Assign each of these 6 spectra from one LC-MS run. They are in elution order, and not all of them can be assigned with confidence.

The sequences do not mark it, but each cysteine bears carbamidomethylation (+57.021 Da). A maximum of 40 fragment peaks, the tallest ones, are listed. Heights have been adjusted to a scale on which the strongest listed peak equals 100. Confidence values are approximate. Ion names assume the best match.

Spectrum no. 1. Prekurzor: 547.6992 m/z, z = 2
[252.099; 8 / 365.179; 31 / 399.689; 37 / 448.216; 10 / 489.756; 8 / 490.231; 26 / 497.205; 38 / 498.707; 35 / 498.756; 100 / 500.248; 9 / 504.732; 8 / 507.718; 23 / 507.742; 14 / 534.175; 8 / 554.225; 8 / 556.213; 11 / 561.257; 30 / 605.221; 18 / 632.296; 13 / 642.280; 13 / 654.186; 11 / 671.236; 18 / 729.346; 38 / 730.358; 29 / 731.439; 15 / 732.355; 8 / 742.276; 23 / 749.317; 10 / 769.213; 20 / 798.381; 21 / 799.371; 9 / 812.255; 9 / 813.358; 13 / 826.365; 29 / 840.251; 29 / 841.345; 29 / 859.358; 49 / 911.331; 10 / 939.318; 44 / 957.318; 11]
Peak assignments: 654.186 -> b5 | 769.213 -> b6 | 840.251 -> b7 | 939.318 -> b8 | 859.358 -> y8-H3PO4 | 556.213 -> b5-H3PO4 | 671.236 -> b6-H3PO4 | 742.276 -> b7-H3PO4 | 841.345 -> b8-H3PO4 | 812.255 -> a7 | 498.707 -> prec-H3PO4^2
Top candidate: HGS[Phospho]YEDAVH 99%

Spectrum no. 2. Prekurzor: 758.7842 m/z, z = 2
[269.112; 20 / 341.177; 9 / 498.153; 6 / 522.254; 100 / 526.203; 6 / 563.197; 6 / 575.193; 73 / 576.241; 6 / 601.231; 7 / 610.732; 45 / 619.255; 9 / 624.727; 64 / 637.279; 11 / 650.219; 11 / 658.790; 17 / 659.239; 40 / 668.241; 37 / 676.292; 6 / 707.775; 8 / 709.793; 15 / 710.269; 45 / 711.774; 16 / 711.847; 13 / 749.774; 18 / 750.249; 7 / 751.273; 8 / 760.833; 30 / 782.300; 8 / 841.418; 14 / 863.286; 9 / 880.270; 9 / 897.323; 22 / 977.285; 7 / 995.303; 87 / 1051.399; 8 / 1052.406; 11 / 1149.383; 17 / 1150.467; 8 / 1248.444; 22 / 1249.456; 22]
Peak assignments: 269.112 -> y2 | 522.254 -> y5 | 637.279 -> y6 | 880.270 -> b7 | 995.303 -> b8 | 498.153 -> b8^2 | 1149.383 -> b10 | 575.193 -> b10^2 | 1248.444 -> b11 | 624.727 -> b11^2 | 668.241 -> b12^2 | 782.300 -> b7-H3PO4 | 897.323 -> b8-H3PO4 | 977.285 -> b8-H2O | 1051.399 -> b10-H3PO4 | 526.203 -> b10-H3PO4^2 | 1150.467 -> b11-H3PO4 | 619.255 -> b12-H3PO4^2 | 659.239 -> b12-H2O^2 | 709.793 -> prec-H3PO4^2 | 749.774 -> prec-H2O^2 | 1249.456 -> b11 M+1
Top candidate: YHGHS[Phospho]MSDPGVSY 75%; alternatively YHGHSMS[Phospho]DPGVSY 5%
The doubt is over which residue is modified.

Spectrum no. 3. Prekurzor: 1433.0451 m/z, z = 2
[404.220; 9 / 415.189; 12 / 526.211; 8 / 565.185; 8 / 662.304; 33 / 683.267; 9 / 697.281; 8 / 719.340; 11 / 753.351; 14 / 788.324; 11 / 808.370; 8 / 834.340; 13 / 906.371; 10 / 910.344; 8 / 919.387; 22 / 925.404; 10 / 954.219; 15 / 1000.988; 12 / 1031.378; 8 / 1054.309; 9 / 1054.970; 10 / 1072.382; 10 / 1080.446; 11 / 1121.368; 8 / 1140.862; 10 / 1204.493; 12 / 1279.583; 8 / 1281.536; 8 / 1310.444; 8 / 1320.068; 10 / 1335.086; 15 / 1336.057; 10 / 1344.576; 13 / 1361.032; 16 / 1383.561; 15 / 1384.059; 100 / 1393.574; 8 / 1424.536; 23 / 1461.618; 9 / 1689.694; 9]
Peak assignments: 404.220 -> y3 | 662.304 -> y5 | 906.371 -> y7 | 415.189 -> b3 | 1204.493 -> y11-H3PO4 | 1383.561 -> prec-H3PO4^2 | 1384.059 -> prec-H3PO4^2 M+1
Top candidate: REEEEEEEGSIMNGS[Phospho]TAEDEEQTR as its M+1 isotope 20%; alternatively REEEEEEEGS[Phospho]IMN[Deamidated]GSTAEDEEQTR 15%; alternatively REEEEEEEGS[Phospho]IMNGSTAEDEEQTR as its M+1 isotope 15%; alternatively REEEEEEEGSIMNGST[Phospho]AEDEEQTR as its M+1 isotope 5%

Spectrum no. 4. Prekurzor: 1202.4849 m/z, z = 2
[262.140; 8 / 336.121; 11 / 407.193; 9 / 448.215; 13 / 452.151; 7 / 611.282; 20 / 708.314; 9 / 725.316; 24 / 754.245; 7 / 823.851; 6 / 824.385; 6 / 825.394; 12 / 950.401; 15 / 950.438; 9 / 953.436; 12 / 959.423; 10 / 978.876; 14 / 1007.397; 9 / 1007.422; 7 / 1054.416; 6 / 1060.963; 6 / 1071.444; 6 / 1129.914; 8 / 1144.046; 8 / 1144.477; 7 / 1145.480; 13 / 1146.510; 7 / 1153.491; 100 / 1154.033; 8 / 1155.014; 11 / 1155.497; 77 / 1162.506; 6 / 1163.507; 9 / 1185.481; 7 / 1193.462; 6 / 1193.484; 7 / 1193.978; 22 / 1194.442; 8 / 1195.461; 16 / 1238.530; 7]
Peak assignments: 262.140 -> y2 | 448.215 -> y3 | 611.282 -> y4 | 725.316 -> y5 | 824.385 -> y6 | 953.436 -> y7 | 1007.422 -> y16^2 | 978.876 -> b17^2 | 1238.530 -> b12-H3PO4 | 1153.491 -> prec-H3PO4^2 | 1193.484 -> prec-H2O^2 | 1193.978 -> prec-NH3^2
Top candidate: STSDDSSAYRS[Phospho]VDEVNYWDK 20%; alternatively S[Phospho]TSDDSSAYRSVDEVNYWDK 20%; alternatively STSDDS[Phospho]SAYRSVDEVNYWDK 20%; alternatively STSDDSS[Phospho]AYRSVDEVNYWDK 20%
The doubt is over which residue is modified.

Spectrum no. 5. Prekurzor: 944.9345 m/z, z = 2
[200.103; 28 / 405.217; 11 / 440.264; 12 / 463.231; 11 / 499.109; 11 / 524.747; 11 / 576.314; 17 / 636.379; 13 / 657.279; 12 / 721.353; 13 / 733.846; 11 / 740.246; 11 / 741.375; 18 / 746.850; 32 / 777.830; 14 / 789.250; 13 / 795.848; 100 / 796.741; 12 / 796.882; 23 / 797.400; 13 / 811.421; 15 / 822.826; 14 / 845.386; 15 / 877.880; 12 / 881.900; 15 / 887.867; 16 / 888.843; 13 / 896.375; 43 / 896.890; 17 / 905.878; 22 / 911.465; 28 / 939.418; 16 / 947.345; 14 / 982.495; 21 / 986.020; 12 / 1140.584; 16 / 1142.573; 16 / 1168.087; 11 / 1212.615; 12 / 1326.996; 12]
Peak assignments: 463.231 -> y4 | 576.314 -> y5 | 911.465 -> y8 | 982.495 -> y9 | 1140.584 -> y11 | 795.848 -> y15^2 | 845.386 -> y16^2 | 200.103 -> b2 | 746.850 -> y15-H3PO4^2
Top candidate: AQVPDS[Phospho]AGTATAYLCGVK 85%

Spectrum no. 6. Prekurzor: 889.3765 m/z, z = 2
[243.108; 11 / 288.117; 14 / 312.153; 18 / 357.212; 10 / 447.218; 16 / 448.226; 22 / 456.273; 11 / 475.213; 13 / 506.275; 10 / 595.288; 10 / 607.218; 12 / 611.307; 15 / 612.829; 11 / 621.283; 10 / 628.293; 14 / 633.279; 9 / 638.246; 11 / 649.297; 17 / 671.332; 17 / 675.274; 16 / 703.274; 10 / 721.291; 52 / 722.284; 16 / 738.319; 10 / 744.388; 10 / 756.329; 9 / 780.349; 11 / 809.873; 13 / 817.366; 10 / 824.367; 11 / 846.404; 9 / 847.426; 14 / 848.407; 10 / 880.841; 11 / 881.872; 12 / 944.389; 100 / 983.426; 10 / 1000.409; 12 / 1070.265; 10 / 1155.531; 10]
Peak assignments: 944.389 -> y8 | 312.153 -> b3 | 475.213 -> b4 | 721.291 -> b6 | 846.404 -> y8-H3PO4 | 703.274 -> b6-H2O
Top candidate: PVDYMDLPFSSS[Phospho]PSR 40%; alternatively PVDYMDLPFSS[Phospho]SPSR 15%; alternatively PVDYMDLPFSSSPS[Phospho]R 10%; alternatively PVDYMDLPFS[Phospho]SSPSR 10%
The doubt is over which residue is modified.

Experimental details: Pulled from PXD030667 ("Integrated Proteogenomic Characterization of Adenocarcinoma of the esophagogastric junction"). Taxon: Homo sapiens. The digestion used trypsin. Measurements were performed with autoflex as the instrument.